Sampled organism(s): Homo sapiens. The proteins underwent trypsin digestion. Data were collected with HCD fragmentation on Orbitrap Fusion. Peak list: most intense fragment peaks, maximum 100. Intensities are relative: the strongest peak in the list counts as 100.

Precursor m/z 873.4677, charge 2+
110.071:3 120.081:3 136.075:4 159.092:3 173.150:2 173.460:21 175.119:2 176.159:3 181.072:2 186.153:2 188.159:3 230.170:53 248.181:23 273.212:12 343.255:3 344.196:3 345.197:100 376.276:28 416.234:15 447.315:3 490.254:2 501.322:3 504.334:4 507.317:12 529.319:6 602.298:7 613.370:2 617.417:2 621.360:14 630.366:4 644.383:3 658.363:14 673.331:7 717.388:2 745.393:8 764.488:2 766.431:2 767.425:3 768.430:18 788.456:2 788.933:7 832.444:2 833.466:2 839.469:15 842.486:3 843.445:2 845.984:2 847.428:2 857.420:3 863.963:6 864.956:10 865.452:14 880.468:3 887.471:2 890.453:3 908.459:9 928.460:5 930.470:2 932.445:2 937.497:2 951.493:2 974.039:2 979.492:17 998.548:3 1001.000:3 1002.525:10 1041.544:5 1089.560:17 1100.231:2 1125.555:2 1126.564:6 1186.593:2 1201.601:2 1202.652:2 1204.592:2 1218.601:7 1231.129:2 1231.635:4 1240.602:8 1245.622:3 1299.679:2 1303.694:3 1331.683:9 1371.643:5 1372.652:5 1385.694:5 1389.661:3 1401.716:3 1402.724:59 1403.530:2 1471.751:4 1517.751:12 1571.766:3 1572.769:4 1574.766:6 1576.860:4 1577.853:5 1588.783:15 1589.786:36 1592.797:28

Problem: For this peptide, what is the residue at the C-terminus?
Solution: Lysine, i.e. K.

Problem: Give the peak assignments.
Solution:
mz,ion
376.276,y1 +K(tmt)
507.317,y2 +M
621.360,y3 +N
768.430,y4 +F
839.469,y5 +A
1002.525,y6 +Y
1089.560,y7 +S
1218.601,y8 +E
1331.683,y9 +L
1402.724,y10 +A
1385.694,y10-NH3
890.453,b6-NH3
864.956,precursor-NH3++
120.081,immonium F
136.075,immonium Y
230.170,intact tag
865.452,precursor-NH3++ isotope

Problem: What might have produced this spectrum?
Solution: (tmt)-NALESYAFNMK(tmt), 99%